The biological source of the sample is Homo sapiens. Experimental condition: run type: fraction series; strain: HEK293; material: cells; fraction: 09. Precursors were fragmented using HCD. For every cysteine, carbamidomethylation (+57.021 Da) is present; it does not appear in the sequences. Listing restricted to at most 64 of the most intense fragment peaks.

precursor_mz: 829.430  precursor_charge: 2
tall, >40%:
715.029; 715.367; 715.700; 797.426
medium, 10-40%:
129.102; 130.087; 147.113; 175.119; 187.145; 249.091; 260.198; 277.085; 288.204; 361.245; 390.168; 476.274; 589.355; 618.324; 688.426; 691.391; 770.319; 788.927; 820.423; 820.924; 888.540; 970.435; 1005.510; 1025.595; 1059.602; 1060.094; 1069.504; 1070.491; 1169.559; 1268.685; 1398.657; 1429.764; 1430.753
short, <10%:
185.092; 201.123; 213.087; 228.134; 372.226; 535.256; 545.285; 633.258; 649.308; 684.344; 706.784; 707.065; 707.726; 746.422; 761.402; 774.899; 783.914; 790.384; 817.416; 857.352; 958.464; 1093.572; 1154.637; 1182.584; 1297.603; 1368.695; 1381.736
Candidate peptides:
- M[Oxidation]ELNEHSLVIDTLK (near certain)
Modified residues: oxidation on M1; Calculated monoisotopic mass: 1656.8393 Da; Backbone bonds with an ion: 12 of 13; Species: Homo sapiens; Order not fixed by the main ion series: M1-E2
Assigned peaks: 129.102 (y1-H2O), 130.087 (y1-NH3), 147.113 (y1), 201.123 (internal SL), 213.087 (b2-CH4SO), 228.134 (internal LN), 249.091 (a2), 260.198 (y2), 277.085 (b2), 361.245 (y3), 390.168 (b3), 476.274 (y4), 535.256 (b9^2+), 589.355 (y5), 633.258 (b5), 649.308 (b11^2+), 688.426 (y6), 691.391 (y12^2+), 770.319 (b6), 797.426 (precursor-CH4SO^2+), 820.423 (precursor-H2O^2+), 820.924 (precursor-NH3^2+), 857.352 (b7), 888.540 (y8), 970.435 (b8), 1025.595 (y9), 1069.504 (b9), 1154.637 (y10), 1182.584 (b10), 1268.685 (y11), 1297.603 (b11), 1398.657 (b12)